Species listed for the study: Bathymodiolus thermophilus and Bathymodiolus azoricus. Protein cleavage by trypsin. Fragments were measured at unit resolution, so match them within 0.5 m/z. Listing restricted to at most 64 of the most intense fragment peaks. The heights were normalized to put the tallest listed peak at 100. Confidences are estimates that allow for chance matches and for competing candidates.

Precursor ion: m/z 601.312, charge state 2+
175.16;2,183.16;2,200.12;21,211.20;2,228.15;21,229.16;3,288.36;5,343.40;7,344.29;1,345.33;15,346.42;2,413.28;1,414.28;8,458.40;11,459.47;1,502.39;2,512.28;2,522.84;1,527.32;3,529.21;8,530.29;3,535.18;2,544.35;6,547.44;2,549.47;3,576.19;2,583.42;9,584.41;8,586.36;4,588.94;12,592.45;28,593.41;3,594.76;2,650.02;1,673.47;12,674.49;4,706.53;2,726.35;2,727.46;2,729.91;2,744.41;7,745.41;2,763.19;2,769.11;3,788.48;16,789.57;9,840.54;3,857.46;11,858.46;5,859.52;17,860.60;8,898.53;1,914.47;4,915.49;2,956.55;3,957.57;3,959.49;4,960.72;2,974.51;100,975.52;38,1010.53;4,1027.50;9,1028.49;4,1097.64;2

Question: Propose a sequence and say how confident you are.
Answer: {"NIDADSQLGIR": "99%"}

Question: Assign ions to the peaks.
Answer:
y1: 175.16
y2: 288.36
y3: 345.33
y4: 458.40
y5: 586.36
y6: 673.47
y7: 788.48
y8: 859.52
y9: 974.51
y10^2: 544.35
b2: 228.15
b4: 414.28
b5: 529.21
b7: 744.41
b8: 857.46
b9: 914.47
b10: 1027.50
y9-H2O: 956.55
b2-NH3: 211.20
b7-H2O: 726.35
b8-NH3: 840.54
b10-NH3: 1010.53
a2: 200.12
precursor-H2O^2: 592.45
y4 isotope: 459.47
b5 isotope: 530.29
y6 isotope: 674.49
b7 isotope: 745.41
y7 isotope: 789.57
b8 isotope: 858.46
y8 isotope: 860.60
b9 isotope: 915.49
y9 isotope: 975.52
b10 isotope: 1028.49

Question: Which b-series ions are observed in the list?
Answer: b2, b4, b5, b7, b8, b9 and b10.

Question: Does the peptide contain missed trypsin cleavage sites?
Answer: There are none.

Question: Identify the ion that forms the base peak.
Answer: For m/z 974.51, the assignment is y9: the last 9 residues (DADSQLGIR), charge 1+.